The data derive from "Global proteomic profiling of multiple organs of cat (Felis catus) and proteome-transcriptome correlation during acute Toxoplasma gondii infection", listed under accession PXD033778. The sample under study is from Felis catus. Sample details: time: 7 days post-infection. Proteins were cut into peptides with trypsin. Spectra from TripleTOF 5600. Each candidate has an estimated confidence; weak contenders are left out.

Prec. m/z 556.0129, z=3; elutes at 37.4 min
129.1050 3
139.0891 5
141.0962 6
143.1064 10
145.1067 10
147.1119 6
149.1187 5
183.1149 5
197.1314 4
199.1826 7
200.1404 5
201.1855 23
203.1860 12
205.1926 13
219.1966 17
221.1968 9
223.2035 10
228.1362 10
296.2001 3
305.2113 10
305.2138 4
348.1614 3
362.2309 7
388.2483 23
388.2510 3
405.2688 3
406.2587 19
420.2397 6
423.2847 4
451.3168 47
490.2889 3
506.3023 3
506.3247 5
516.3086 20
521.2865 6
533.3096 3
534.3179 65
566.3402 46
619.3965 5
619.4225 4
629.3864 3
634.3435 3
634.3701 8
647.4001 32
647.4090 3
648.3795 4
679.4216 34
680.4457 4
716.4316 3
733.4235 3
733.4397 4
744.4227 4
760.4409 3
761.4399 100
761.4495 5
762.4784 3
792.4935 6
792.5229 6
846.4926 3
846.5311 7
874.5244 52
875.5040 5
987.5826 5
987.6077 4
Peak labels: 305.2113 = cleaved tag | 388.2483 = y4-NH3²⁺ | 406.2587 = b1 | 451.3168 = y1 | 506.3247 = a2 | 516.3086 = b2-H2O | 534.3179 = b2 | 566.3402 = y2 | 619.3965 = a3 | 629.3864 = b3-H2O | 647.4001 = b3 | 679.4216 = y3 | 744.4227 = b4-NH3 | 761.4495 = b4 | 846.5311 = a5 | 874.5244 = b5 | 987.6077 = b6
Top candidate: [iTRAQ8plex]-TQLNLLLDK[iTRAQ8plex] (0.99)
Calculated monoisotopic mass: 1665.0286 Da
Precursor error: -7.0 ppm
Matched intensity: 51%
Protein's organism: Felis catus
Neutral mass: 1665.017 Da
Residues whose order the peaks leave open: none